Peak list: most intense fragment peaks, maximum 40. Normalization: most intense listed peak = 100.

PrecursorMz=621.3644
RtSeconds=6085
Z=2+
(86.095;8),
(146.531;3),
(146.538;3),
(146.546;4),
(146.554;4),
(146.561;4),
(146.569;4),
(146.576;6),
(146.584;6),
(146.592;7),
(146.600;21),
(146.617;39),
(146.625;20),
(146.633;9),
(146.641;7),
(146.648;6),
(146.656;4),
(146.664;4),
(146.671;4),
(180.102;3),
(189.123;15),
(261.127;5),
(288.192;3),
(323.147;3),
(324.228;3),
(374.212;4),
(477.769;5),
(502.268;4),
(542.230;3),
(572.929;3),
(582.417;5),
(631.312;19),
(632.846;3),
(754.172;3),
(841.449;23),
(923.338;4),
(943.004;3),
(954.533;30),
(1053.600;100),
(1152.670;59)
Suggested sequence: LM(ox)LQEPLLVVA (99%)
PTMs: oxidation on M2 | Theoretical neutral mass: 1240.7101 Da | Error: +3.3 ppm | Intensity explained: 59% | Backbone bonds with an ion: 8 of 10 | Protein: Dolichyl-diphosphooligosaccharide--protein glycosyltransferase subunit 1 (RPN1, P04843) | Protein positions: 434-444 | Organism: Homo sapiens | Neutral mass: 1240.714 Da
Fragment assignments: {"1053.600": "b9", "1152.670": "b10", "954.533": "b8", "841.449": "b7", "631.312": "b5", "189.123": "y2", "86.095": "Imm-L/I", "261.127": "b2", "502.268": "b4", "374.212": "b3", "324.228": "internal PLL", "288.192": "y3"}

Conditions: The sample analysed here came from Homo sapiens. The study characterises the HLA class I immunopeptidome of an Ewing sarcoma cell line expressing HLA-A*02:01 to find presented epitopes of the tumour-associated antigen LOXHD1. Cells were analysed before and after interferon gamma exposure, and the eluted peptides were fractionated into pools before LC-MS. The sample: run type: fraction series; strain: SK-N-MC expressing HLA-A*02:01; material: cells; health: Ewing sarcoma; treatment: untreated; extract: HLA class I peptides (bb7.2 immunoprecipitation); fraction: 9. No digest: the peptides were measured without adding a protease. The instrument was Orbitrap Fusion.